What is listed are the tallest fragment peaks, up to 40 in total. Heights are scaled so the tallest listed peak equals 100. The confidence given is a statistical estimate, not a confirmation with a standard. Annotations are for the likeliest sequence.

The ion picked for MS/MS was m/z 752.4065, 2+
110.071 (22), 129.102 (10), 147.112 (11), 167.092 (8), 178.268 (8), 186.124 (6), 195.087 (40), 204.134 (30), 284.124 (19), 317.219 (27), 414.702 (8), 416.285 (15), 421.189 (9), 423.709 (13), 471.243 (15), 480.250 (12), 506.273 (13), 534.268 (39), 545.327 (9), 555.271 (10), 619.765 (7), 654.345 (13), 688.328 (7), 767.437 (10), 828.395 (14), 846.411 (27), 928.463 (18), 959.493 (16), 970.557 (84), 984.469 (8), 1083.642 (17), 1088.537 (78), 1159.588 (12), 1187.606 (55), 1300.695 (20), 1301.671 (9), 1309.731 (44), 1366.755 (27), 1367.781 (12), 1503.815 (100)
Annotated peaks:
  147.112 y1+ +K
  204.134 y2+ +G
  317.219 y3+ +L
  416.285 y4+ +V
  545.327 y5+ +E
  970.557 y9+
  1083.642 y10+ +L
  1309.731 y12+ +PE
  1366.755 y13+ +G
  195.087 b2+ +HG
  534.268 b5+ +PEL
  846.411 b8+ +PNT
  423.709 b8++
  959.493 b9+ +I
  480.250 b9++
  1088.537 b10+ +E
  1187.606 b11+ +V
  1300.695 b12+ +L
  129.102 y1-H2O+
  186.124 y2-H2O+
  828.395 b8-H2O+
  414.702 b8-H2O++
  471.243 b9-H2O++
  167.092 a2+
  506.273 a5+
  1503.815 parent+
  284.124 internal GPE
  654.345 internal PNTIEV
  110.071 immonium H
Peptide matches:
  HGPELPNTIEVLGK (90%)
Calculated mass: 1502.8093 Da
Backbone bonds with an ion: 10 of 13
From protein: Glutamate--tRNA ligase (gltX, P67021)
Location: 460-473
Peptide ends: one end was not made by the enzyme
Order taken from the database: P3-E4, P6-T8

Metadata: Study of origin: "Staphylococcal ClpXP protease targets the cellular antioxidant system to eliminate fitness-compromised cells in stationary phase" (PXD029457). Organism(s): Staphylococcus aureus. Proteolytic enzyme: trypsin. Which instrument? Orbitrap Fusion Lumos.